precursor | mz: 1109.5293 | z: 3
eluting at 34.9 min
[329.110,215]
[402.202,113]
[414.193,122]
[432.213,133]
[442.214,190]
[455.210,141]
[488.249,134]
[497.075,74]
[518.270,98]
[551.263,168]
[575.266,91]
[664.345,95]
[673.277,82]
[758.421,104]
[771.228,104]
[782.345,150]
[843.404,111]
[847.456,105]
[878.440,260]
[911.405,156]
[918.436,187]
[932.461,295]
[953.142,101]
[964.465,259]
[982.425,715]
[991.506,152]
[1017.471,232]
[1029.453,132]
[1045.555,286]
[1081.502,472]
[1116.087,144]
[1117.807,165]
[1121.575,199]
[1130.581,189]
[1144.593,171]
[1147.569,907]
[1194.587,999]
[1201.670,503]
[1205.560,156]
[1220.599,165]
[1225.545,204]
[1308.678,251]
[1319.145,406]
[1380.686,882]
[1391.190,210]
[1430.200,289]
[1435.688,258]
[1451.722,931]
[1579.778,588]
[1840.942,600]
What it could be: {"DGSSISGSGLGDPDLEFLQASVLVAETSM(ox)HYK": "probable"}
Modified residues: oxidation on M29; Chemical formula: C143H224N36O53S; Monoisotopic mass: 3325.5660 Da; Precursor error: +0.0 ppm; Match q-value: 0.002; Measured neutral mass: 3325.566 Da; Peptide ends: one end was not made by the enzyme
Ion assignments:
b4-H2O 329.110
b8-H2O 673.277
y6 782.345
y7 911.405
y8-CH4SO 918.436
y8 982.425
y9 1081.502
y10-CH4SO 1130.581
y20²⁺ 1147.569
y10 1194.587
y12 1380.686
y13 1451.722
y14 1579.778

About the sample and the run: The sample analysed here came from Arabidopsis thaliana. Sample conditions: material: rosette leaf, StrepTactin affinity eluate. Digestion of the proteins employed trypsin. The experiment used Q Exactive as its mass spectrometer.